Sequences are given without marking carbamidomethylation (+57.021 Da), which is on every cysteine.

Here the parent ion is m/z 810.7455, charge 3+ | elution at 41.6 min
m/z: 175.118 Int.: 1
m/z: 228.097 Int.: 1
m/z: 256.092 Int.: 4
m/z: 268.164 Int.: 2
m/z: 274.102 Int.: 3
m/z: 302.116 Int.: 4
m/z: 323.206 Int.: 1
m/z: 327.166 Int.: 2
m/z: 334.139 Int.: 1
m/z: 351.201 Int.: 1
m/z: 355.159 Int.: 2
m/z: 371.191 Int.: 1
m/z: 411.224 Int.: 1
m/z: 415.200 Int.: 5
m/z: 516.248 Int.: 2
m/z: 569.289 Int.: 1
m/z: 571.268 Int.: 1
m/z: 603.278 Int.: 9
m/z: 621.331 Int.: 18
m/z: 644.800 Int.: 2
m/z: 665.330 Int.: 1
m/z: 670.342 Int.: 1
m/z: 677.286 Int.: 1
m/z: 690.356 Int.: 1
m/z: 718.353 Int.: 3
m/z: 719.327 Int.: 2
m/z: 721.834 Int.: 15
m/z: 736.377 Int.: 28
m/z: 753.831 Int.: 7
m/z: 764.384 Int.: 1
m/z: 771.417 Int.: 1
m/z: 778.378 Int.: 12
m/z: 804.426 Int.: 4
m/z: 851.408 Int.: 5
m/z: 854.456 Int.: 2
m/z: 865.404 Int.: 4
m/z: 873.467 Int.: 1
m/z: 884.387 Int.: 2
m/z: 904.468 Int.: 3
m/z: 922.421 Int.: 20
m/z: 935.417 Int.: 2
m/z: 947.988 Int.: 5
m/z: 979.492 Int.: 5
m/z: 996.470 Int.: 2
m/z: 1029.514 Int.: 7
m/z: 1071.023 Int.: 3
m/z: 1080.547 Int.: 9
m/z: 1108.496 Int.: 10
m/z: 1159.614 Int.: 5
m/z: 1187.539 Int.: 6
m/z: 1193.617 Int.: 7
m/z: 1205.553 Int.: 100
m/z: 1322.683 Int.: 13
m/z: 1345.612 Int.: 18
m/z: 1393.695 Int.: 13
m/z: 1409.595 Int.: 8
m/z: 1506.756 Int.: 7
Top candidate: DGTVYSTVTLAELTKDPEVTYK
Match probability: 0.90
Could also be: none in contention
Modified residues: none
Chemical formula: C108H172N24O39
Explained intensity: 32%
Protein: 4-hydroxy-3-methylbut-2-en-1-yl diphosphate synthase (ferredoxin), chloroplastic (PPAR00522_LOCUS323, A0A7S0ULX5)
Observed mass: 2429.215 Da
Assignments: b3-H2O+ = 256.092; b3+ = 274.102; b4-H2O+ = 355.159; y3+ = 411.224; y5-H2O+ = 621.331; y6+ = 736.377; y14++ = 804.426; y7+ = 851.408; y16++ = 904.468; y17++ = 947.988; y8+ = 979.492; y18++ = 1029.514; y9+ = 1080.547; y10+ = 1193.617; y11+ = 1322.683; y12+ = 1393.695

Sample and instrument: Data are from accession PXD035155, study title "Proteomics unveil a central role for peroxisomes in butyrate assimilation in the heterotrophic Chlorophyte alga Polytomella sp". The sample analysed here came from Polytomella sp. SAG 198.80. Proteins were digested with trypsin. Tandem mass spectra were obtained on Q Exactive HF.